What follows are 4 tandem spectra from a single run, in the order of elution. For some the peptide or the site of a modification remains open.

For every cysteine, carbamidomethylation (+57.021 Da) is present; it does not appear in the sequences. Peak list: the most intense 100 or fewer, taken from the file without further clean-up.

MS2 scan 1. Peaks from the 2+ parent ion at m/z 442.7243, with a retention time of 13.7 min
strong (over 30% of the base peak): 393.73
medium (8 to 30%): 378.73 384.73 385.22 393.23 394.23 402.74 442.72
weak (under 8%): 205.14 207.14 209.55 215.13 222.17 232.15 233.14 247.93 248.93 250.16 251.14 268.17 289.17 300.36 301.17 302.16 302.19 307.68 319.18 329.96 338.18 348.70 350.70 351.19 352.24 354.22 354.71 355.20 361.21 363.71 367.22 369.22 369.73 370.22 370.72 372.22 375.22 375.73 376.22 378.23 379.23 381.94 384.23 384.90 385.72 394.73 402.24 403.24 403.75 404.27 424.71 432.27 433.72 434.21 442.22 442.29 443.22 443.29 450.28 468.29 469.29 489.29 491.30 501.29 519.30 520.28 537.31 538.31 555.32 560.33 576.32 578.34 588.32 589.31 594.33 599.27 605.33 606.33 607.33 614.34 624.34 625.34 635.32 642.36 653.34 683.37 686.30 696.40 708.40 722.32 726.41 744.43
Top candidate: R[Label:13C(6)]SS[Phospho]LSSR[Label:13C(6)]
Reliability: very likely, 95%
Also possible: none close
Cleavages seen: 5 of 6
Neutral mass: 883.434 Da
Ions assigned:
268.17 → y2
355.20 → y3
468.29 → y4
722.32 → y6
250.16 → b2
251.14 → y2-NH3
338.18 → y3-NH3
450.28 → y4-H2O
537.31 → y5-H3PO4
624.34 → y6-H3PO4
232.15 → b2-H2O
233.14 → b2-NH3
319.18 → b3-H3PO4
432.27 → b4-H3PO4
519.30 → b5-H3PO4
599.27 → b5-H2O
606.33 → b6-H3PO4
686.30 → b6-H2O
222.17 → a2
393.73 → p-H3PO4 2+
433.72 → p-H2O 2+
434.21 → p-NH3 2+
442.72 → p 2+
394.23 → p-H3PO4 2+ 13C
394.73 → p-H3PO4 2+ 13C2
469.29 → y4 13C
538.31 → y5-H3PO4 13C
607.33 → b6-H3PO4 13C
625.34 → y6-H3PO4 13C

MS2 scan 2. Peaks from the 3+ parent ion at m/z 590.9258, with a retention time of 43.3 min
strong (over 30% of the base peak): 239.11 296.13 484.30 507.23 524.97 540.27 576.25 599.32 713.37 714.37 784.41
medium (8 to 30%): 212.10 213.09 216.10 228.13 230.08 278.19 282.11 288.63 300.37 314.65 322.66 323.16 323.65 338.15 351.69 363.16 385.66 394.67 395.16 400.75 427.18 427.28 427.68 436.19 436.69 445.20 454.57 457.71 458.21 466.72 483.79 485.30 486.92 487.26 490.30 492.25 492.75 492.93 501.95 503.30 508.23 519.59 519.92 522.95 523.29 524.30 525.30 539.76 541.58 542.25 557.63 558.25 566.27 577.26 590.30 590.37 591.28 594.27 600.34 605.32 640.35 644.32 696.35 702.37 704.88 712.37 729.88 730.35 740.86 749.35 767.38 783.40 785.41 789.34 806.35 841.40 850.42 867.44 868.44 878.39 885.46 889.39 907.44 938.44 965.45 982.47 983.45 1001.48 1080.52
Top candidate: HTGPNSPDT[Phospho]ANDGFVR[Label:13C(6)]
Reliability: toss-up, 60%
Also possible: HTGPNS[Phospho]PDTANDGFVR[Label:13C(6)] - toss-up, 40%
The doubt is over which residue is modified.
Neutral mass: 1769.756 Da
Ions assigned, assuming the first:
427.28 → y3
484.30 → y4
599.32 → y5
713.37 → y6
784.41 → y7
239.11 → b2
507.23 → b5
594.27 → b6
806.35 → b8
696.35 → y6-NH3
767.38 → y7-NH3
867.44 → y8-H3PO4
982.47 → y9-H3PO4
540.27 → y10-H3PO4 2+
576.25 → b6-H2O
288.63 → b6-H2O 2+
394.67 → b8-H2O 2+
395.16 → b8-NH3 2+
889.39 → b9-H3PO4
445.20 → b9-H3PO4 2+
212.10 → int(PN)
213.09 → int(PD)
230.08 → int(ND)
485.30 → y4 13C
508.23 → b5 13C
577.26 → b6-H2O 13C
714.37 → y6 13C
785.41 → y7 13C
868.44 → y8-H3PO4 13C

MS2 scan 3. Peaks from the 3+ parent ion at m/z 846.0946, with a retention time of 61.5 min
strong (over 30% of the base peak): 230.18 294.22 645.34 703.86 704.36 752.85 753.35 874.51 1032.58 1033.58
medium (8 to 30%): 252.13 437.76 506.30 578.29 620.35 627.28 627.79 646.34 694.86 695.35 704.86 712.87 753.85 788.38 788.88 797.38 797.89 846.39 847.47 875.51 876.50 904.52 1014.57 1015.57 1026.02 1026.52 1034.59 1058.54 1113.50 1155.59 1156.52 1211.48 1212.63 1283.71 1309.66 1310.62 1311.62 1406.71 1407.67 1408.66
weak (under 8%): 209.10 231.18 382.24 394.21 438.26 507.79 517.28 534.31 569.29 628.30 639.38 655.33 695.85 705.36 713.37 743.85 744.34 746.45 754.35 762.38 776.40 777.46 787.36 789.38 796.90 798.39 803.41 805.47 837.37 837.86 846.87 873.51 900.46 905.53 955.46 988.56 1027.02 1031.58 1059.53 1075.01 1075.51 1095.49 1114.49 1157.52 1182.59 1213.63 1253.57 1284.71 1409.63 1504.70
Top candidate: GTPK[Label:2H(4)]PPGPPAQPPGPPNASS[Phospho]NPDLR[Label:13C(6)]
Reliability: likely, 65%
Also possible: GTPK[Label:2H(4)]PPGPPAQPPGPPNAS[Phospho]SNPDLR[Label:13C(6)] - long shot, 35%
The doubt is over which residue is modified.
Neutral mass: 2535.262 Da
Ions assigned, assuming the first:
294.22 → y2
506.30 → y4
620.35 → y5
1156.52 → y10
1253.57 → y11
627.28 → y11 2+
1504.70 → y14
752.85 → y14 2+
1075.01 → y21 2+
639.38 → b7
904.52 → b10
1032.58 → b11
1283.71 → b14
776.40 → y7-H3PO4
1058.54 → y10-H3PO4
1155.59 → y11-H3PO4
578.29 → y11-H3PO4 2+
1309.66 → y13-H3PO4
655.33 → y13-H3PO4 2+
1406.71 → y14-H3PO4
703.86 → y14-H3PO4 2+
743.85 → y14-H2O 2+
744.34 → y14-NH3 2+
803.41 → y16-H3PO4 2+
900.46 → y18-H3PO4 2+
1026.02 → y21-H3PO4 2+
1014.57 → b11-H2O
507.79 → b11-H2O 2+
1113.50 → b23-NH3 2+
230.18 → int(PK[Label:2H(4)])
252.13 → int(PPG)
394.21 → int(PPAQ)
517.28 → int(PPGPPA)
231.18 → int(PK[Label:2H(4)]) 13C
627.79 → y11 2+ 13C
704.36 → y14-H3PO4 2+ 13C
704.86 → y14-H3PO4 2+ 13C2
705.36 → y14-H3PO4 2+ 13C3
753.35 → y14 2+ 13C
753.85 → y14 2+ 13C2
754.35 → y14 2+ 13C3
905.53 → b10 13C
1015.57 → b11-H2O 13C
1026.52 → y21-H3PO4 2+ 13C
1027.02 → y21-H3PO4 2+ 13C2
1033.58 → b11 13C
1034.59 → b11 13C2
1059.53 → y10-H3PO4 13C
1075.51 → y21 2+ 13C
1157.52 → y10 13C
1284.71 → b14 13C

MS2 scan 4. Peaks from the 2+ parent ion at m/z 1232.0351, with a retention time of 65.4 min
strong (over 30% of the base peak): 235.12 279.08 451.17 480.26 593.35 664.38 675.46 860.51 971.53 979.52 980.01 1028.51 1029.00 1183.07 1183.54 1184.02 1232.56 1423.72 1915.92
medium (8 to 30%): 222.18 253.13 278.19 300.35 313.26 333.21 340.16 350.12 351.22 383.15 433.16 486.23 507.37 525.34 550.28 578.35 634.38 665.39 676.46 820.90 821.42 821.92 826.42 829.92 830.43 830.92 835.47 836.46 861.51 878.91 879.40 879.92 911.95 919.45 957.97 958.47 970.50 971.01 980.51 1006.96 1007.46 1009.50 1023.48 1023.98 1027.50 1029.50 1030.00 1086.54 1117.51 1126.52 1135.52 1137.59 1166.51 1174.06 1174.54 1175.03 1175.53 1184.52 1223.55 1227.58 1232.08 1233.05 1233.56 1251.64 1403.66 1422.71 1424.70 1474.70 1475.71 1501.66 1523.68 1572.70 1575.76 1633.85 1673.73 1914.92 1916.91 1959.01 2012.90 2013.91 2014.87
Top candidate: MM[Oxidation]ATPNQTACNAES[Phospho]PVALEEAK[Label:2H(4)]
Reliability: likely, 75%
Also possible: M[Oxidation]MATPNQTACNAES[Phospho]PVALEEAK[Label:2H(4)] - long shot, 20%
The doubt is over which residue is modified.
Neutral mass: 2462.056 Da
Ions assigned, assuming the first:
222.18 → y2
351.22 → y3
480.26 → y4
593.35 → y5
664.38 → y6
860.51 → y8
1027.50 → y9
1227.58 → y11
1501.66 → y13
1572.70 → y14
1673.73 → y15
2012.90 → y18
1006.96 → y18 2+
1166.51 → y21 2+
279.08 → b2
350.12 → b3
451.17 → b4
333.21 → y3-H2O
1009.50 → y9-H2O
1575.76 → y15-H3PO4
1914.92 → y18-H3PO4
957.97 → y18-H3PO4 2+
433.16 → b4-H2O
2014.87 → b19-H3PO4
340.16 → int(PNQ)
861.51 → y8 13C
958.47 → y18-H3PO4 2+ 13C
1007.46 → y18 2+ 13C
1915.92 → y18-H3PO4 13C
1916.91 → y18-H3PO4 13C2
2013.91 → y18 13C

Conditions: Taxon: Homo sapiens. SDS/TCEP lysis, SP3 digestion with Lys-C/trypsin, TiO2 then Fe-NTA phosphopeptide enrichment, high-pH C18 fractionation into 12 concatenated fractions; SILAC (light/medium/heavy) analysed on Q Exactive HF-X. Sample details: strain: Jurkat (CD22BBz CAR clone) co-incubated with NALM6; material: cells; time: 15 min co-incubation; extract: phosphopeptides (TiO2 and Fe-NTA enrichment); fraction: high pH fraction 11. For digestion, trypsin was used. Fragmentation was carried out by HCD, with Q Exactive HF-X as the instrument.